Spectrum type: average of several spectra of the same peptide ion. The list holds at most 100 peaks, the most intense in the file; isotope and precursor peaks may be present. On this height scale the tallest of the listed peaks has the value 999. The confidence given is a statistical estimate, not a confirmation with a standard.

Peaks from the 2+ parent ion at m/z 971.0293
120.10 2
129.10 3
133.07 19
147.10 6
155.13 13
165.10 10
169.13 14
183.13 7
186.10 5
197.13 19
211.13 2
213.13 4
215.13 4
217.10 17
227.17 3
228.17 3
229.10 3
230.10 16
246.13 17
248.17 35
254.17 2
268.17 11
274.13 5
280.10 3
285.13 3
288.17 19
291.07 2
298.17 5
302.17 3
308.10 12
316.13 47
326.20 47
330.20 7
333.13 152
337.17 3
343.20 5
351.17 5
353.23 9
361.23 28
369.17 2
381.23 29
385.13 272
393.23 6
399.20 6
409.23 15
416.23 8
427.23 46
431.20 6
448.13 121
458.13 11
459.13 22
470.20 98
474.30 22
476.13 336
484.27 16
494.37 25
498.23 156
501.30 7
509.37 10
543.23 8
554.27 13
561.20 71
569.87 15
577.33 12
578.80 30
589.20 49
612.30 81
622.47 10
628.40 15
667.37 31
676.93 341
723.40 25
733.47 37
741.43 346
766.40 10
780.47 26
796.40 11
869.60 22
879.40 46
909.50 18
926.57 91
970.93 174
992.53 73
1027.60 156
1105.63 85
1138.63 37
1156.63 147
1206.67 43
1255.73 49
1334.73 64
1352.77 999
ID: Q(pyro)GFC(cam)IPVETGKPGLLLTK (prob. 99%)
Modified residues: cyclisation to pyroglutamate on Q1 and carbamidomethylation on C4
Monoisotopic mass: 1940.0441 Da
Bond coverage: 12 of 17
Protein match: Long-chain fatty acid transport protein 5 (Slc27a5, Q9ES38)
Location: 481-498
Taxon: Rattus norvegicus
Residues the ladder does not order: Q1-F3, P12-L14, T17-K18
Peak assignments: 248.17 (y(2)); 316.13 (b(3)); 361.23 (y(3)); 448.13 (a(4)); 459.13 (b(4)-NH3); 474.30 (y(4)); 476.13 (b(4)); 561.20 (a(5)); 578.80 (y(11)++); 589.20 (b(5)); 676.93 (y(13)++); 723.40 (y(7)-H2O); 733.47 (y(14)++); 741.43 (y(7)); 869.60 (y(8)); 926.57 (y(9)); 1027.60 (y(10)); 1138.63 (y(11)-H2O); 1156.63 (y(11)); 1255.73 (y(12)); 1334.73 (y(13)-H2O); 1352.77 (y(13))

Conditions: The sample comes from Rattus norvegicus. Fragmentation was done with CID. Fragment masses are of low resolution, good to about 0.5 m/z.